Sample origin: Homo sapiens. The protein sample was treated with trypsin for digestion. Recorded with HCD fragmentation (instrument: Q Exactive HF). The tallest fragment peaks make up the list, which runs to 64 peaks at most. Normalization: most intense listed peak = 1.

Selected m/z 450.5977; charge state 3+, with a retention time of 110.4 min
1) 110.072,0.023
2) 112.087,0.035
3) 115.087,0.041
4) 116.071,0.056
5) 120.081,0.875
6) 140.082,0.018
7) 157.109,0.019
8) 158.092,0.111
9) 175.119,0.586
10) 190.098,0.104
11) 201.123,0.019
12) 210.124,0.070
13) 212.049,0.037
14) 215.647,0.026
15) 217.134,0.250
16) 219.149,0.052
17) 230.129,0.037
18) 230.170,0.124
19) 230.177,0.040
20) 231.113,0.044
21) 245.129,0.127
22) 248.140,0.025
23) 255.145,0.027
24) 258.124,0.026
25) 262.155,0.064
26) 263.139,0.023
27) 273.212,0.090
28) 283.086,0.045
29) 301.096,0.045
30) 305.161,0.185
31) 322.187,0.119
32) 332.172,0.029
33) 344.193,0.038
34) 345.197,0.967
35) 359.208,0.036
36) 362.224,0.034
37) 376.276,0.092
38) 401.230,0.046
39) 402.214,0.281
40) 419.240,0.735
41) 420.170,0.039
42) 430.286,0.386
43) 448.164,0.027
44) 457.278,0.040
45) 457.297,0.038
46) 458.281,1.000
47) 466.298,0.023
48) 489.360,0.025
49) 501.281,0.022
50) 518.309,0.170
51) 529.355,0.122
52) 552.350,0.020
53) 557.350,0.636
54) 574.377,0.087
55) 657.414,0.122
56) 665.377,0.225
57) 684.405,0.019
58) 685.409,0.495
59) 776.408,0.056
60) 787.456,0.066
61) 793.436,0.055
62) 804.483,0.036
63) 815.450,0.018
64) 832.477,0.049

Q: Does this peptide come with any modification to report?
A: Yes. To report: a TMT 6/10/11-plex tag on the N-terminus.

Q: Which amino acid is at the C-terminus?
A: Arginine, R.

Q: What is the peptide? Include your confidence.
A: [+229.1629]-DIVQFVPFR (confidence 99%)

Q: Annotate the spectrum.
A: b(2) 458.281, b(1) 345.197, imm F 120.081, y(3) 419.240, b(3) 557.350, y(1) 175.119, b(4) 685.409, a(2) 430.286, y(3)-NH3 402.214, int PF-CO 217.134, y(5) 665.377, y(2)-NH3 305.161, y(4) 518.309, int PF 245.129, whole tag 230.170, a(4) 657.414, a(3) 529.355, y(2) 322.187, y(1)-NH3 158.092, y(3)(2+) 210.124, y(6)-NH3 776.408, y(6) 793.436, b(5) 832.477, y(3)-H2O 401.230, a(5) 804.483, imm R-NH3 112.087, y(4)-NH3 501.281, y(1)-H2O 157.109, b(5)-NH3 815.450

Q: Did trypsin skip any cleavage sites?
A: No.

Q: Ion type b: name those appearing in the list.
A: b1, b2, b3, b4 and b5.

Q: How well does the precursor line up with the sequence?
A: Since the calculated m/z is 450.5975, the error works out to +0.5 ppm.